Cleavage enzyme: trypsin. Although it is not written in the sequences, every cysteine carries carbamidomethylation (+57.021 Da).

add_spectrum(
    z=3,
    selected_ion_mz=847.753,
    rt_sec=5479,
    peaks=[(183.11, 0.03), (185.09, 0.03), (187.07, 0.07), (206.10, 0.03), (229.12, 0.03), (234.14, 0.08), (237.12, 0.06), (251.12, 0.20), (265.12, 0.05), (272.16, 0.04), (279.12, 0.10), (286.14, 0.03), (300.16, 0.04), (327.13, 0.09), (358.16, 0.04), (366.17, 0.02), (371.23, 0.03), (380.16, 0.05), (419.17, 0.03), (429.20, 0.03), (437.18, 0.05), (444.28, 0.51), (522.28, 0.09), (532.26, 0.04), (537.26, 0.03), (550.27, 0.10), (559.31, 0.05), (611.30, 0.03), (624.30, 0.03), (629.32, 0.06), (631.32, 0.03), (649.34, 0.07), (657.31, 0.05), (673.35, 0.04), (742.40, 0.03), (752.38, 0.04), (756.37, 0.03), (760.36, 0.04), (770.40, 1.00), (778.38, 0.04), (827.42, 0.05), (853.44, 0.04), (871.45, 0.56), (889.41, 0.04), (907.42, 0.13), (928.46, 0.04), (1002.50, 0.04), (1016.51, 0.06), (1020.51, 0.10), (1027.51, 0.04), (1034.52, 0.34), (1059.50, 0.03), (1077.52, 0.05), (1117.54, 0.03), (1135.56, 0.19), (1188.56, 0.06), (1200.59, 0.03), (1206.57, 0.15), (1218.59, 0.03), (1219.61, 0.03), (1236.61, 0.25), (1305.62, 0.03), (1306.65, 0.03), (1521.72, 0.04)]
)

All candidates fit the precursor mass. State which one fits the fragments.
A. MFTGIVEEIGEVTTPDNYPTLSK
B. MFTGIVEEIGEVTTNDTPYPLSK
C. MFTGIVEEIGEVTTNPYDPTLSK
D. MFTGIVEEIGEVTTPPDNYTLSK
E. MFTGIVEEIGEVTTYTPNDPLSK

Choice E (MFTGIVEEIGEVTTYTPNDPLSK). b and y ions matched: 16 for A, 17 for B, 16 for C, 16 for D and 20 for E.

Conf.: 99%
What each peak is:
ion	m/z
y2 +SK	234.14
y4 +PL	444.28
y5 +D	559.31
y6 +N	673.35
y7 +P	770.40
y8 +T	871.45
y9 +Y	1034.52
y10 +T	1135.56
y11 +T	1236.61
b2 +MF	279.12
b3 +T	380.16
b4 +G	437.18
b5 +I	550.27
b6 +V	649.34
b7 +E	778.38
b8 +E	907.42
b9 +I	1020.51
b10 +G	1077.52
b11 +E	1206.57
b12 +V	1305.62
y8-H2O	853.44
y9-H2O	1016.51
y10-H2O	1117.54
y11-H2O	1218.59
b4-H2O	419.17
b5-H2O	532.26
b6-H2O	631.32
b7-H2O	760.36
b8-H2O	889.41
b9-H2O	1002.50
b11-H2O	1188.56
a2	251.12
a5	522.28
int(GE)	187.07
int(VE)	229.12
int(TY-CO)	237.12
int(TY)	265.12
int(TGI)	272.16
int(GEV)	286.14
int(EIG)	300.16
int(PND)	327.13
int(VEE)	358.16
int(TTY)	366.17
int(TGIV)	371.23
int(EEIG)	429.20
int(PNDPLS)	624.30